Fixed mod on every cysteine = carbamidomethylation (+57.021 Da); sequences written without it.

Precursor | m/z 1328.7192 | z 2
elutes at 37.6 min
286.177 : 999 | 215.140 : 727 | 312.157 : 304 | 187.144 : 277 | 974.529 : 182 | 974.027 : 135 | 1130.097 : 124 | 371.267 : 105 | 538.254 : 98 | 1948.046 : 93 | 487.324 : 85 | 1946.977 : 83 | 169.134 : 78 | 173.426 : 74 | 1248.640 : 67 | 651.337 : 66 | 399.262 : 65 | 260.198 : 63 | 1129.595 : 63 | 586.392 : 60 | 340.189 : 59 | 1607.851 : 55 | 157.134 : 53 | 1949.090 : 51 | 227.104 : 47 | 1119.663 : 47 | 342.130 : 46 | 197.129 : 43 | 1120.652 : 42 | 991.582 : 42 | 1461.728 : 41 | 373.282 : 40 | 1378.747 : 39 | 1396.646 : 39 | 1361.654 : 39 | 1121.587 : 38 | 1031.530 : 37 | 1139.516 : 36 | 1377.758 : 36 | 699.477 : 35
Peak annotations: 260.198 -> y2 +LK; 373.282 -> y3 +I; 487.324 -> y4 +N; 586.392 -> y5 +V; 699.477 -> y6 +I; 991.582 -> y8 +EY; 1119.663 -> y9 +K; 1377.758 -> y11 +EE; 1607.851 -> y13 +TE; 974.027 -> y16 2+ +PEL; 1031.530 -> y17 2+ +D; 1129.595 -> y19 2+ +PV; 215.140 -> b2 +TL; 286.177 -> b3 +A; 399.262 -> b4 +I; 197.129 -> b2-H2O; 187.144 -> a2; 371.267 -> a4; 227.104 -> int(PE); 312.157 -> int(PVD); 340.189 -> int(PEL); 342.130 -> int(DPE); 538.254 -> int(PVDPE); 651.337 -> int(PVDPEL); 974.529 -> y16 2+ isotope; 1130.097 -> y19 2+ isotope
Call: TLAIPVDPELTEEEKEYIVNILK (high, 99%)
Modified residues: none; Explained intensity: 83%; Bond coverage: 14 of 22; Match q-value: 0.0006; From protein: DegT/DnrJ/EryC1/StrS aminotransferase family protein (degT, D5RFH1); Protein's organism: Fusobacterium nucleatum; Neutral mass: 2655.424 Da

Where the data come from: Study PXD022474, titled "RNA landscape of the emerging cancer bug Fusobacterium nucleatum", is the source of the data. Source organism: Fusobacterium nucleatum subsp. nucleatum ATCC 23726. The study maps the RNA landscape of Fusobacterium nucleatum and tests the regulatory sRNA FoxI by proteomics. Total protein or outer membrane fractions were analysed from bacteria carrying an empty vector, a FoxI overexpression plasmid, or a plasmid expressing the mutant FoxI-3C, with a gel region of interest analysed. Recorded for this sample: strain: ATCC 23726. Protease: trypsin. Precursors were fragmented using HCD; instrument: Orbitrap Fusion.